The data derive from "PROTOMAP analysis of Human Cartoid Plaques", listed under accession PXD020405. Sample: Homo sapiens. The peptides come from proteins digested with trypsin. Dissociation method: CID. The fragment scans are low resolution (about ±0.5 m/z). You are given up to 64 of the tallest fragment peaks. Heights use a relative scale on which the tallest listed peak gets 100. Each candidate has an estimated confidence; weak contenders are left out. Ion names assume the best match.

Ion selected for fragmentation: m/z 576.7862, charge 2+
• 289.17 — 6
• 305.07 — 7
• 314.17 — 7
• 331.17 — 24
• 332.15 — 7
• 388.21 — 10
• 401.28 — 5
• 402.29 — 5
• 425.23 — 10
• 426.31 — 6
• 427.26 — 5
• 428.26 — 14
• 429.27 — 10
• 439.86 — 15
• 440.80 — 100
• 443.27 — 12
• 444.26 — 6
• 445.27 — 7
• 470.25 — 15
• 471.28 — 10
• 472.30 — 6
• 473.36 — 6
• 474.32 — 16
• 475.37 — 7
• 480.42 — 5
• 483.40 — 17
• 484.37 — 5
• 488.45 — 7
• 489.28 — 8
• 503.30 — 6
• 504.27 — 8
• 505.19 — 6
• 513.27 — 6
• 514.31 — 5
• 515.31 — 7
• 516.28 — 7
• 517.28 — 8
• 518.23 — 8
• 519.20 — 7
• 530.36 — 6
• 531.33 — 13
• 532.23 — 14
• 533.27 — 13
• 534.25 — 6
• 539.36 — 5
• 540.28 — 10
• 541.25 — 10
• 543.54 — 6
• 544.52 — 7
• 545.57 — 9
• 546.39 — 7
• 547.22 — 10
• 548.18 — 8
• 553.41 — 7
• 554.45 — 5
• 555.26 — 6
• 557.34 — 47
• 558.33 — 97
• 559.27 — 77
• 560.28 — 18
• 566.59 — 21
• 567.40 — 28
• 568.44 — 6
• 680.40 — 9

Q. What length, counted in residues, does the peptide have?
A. A total of 11 residues.

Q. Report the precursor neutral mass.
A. The m/z less the proton mass (1.00728), all multiplied by 2, is 1151.558 Da.

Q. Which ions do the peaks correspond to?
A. b(5) = 470.25, b(6) = 567.40

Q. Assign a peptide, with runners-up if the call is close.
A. {"DAGPEPDKAPR": 0.95}

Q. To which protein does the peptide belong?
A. Diacylglycerol kinase zeta (DGKZ, Q13574), residues 28 to 38.